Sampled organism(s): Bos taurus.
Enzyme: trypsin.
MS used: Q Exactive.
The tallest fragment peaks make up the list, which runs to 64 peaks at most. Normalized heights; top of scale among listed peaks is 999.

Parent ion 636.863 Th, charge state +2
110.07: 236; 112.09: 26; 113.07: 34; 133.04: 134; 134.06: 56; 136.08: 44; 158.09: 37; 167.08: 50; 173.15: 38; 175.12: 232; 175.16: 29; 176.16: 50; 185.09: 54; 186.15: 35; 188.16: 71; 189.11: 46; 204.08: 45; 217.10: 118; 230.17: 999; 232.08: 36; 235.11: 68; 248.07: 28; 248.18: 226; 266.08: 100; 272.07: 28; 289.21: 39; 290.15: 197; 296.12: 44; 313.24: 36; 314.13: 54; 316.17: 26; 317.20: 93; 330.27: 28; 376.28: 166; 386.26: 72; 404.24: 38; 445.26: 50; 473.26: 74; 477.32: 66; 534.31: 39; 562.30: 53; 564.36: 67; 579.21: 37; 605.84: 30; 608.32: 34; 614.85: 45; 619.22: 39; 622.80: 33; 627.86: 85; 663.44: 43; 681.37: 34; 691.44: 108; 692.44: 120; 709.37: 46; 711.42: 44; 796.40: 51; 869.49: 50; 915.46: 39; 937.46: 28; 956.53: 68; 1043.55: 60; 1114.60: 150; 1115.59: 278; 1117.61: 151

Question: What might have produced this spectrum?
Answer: (tmt)-SSGTFSTK(tmt)
ID confidence: confident

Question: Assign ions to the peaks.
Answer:
ion	m/z
cleaved tag	230.17
y1	376.28
b1	317.20
precursor-H2O 2+	627.86
y7	956.53
y3	564.36
y2	477.32
b4	562.30
b6	796.40
y6	869.49
b5	709.37
y4	711.42
a4	534.31
a1	289.21
b2	404.24
a5	681.37

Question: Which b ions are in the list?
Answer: b1, b2, b4, b5 and b6.

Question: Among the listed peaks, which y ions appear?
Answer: y1, y2, y3, y4, y6 and y7.